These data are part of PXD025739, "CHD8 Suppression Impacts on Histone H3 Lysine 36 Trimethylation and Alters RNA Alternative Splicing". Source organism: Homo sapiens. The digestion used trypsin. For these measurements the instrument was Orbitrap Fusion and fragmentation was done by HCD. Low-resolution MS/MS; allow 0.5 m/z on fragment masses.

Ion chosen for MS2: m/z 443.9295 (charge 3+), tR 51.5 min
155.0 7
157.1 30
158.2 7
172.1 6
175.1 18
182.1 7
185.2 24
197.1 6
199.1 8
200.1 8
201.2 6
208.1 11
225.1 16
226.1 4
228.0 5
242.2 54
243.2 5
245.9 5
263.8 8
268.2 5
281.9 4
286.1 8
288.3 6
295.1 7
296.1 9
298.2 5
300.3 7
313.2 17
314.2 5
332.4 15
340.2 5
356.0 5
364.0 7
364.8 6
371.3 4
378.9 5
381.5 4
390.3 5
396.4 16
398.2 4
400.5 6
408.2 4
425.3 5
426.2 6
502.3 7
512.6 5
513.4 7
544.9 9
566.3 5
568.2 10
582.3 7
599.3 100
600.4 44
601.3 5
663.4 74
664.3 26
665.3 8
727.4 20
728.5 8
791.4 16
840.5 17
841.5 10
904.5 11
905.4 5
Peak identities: 157.1 (y1-H2O) | 175.1 (y1) | 225.1 (b2-NH3) | 242.2 (b2) | 288.3 (y2) | 296.1 (b3-NH3) | 313.2 (b3) | 332.4 (y5^2+) | 396.4 (y6^2+) | 426.2 (b4) | 544.9 (y9^2+) | 566.3 (y4) | 663.4 (y5) | 664.3 (y5 isotope) | 791.4 (y6) | 904.5 (y7) | 905.4 (y7 isotope)
Proposed peptide: LQAILKPM(+15.99)MLR
Chance of being right: 0.55
Other possibilities: LQAILKPMM(+15.99)LR (0.45)
Measured neutral mass: 1328.767 Da